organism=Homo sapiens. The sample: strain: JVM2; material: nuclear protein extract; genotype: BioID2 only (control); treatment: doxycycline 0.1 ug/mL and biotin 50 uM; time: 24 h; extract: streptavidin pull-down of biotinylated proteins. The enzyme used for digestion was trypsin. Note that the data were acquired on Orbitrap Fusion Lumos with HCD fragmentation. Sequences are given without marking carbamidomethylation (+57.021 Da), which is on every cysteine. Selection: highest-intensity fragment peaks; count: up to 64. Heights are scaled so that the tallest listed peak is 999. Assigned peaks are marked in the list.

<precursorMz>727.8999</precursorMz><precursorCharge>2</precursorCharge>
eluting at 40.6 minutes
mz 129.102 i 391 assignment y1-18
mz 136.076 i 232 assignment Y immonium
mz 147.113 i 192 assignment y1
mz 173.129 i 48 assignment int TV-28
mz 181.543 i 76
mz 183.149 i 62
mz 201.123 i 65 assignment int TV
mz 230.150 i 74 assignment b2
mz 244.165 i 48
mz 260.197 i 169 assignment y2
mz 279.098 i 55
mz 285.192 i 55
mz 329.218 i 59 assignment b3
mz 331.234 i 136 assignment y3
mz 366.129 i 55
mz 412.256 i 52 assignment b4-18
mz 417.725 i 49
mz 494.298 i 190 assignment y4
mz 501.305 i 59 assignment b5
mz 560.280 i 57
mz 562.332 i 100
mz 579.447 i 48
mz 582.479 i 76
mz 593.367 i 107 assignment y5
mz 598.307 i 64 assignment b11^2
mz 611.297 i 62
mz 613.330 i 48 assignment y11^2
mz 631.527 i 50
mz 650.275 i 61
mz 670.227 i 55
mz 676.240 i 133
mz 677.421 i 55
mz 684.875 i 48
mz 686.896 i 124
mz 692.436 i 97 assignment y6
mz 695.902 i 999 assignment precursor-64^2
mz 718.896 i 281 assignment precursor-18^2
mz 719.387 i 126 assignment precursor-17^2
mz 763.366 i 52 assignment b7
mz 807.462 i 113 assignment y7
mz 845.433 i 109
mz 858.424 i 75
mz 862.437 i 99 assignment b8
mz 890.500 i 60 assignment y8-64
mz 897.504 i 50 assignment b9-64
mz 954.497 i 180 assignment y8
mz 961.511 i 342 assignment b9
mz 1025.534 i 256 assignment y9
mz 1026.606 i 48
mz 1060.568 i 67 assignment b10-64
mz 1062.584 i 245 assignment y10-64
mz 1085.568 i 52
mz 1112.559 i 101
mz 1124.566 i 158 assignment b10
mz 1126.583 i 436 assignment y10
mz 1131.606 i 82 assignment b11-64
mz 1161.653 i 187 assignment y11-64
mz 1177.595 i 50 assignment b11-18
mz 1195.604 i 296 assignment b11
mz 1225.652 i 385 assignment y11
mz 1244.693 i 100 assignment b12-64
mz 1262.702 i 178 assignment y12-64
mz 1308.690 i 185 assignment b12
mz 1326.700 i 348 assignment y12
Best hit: KTVTAM(ox)DVVYALK (99%)
Modified residues: oxidation on M6
Precursor error: +0.1 ppm
Matched intensity: 81%
Backbone bonds with an ion: 12 of 12
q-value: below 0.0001
From protein: Histone H4 (H4C1, P62805)
Taxon: Homo sapiens
Neutral mass: 1453.785 Da
Order not fixed by the main ion series: none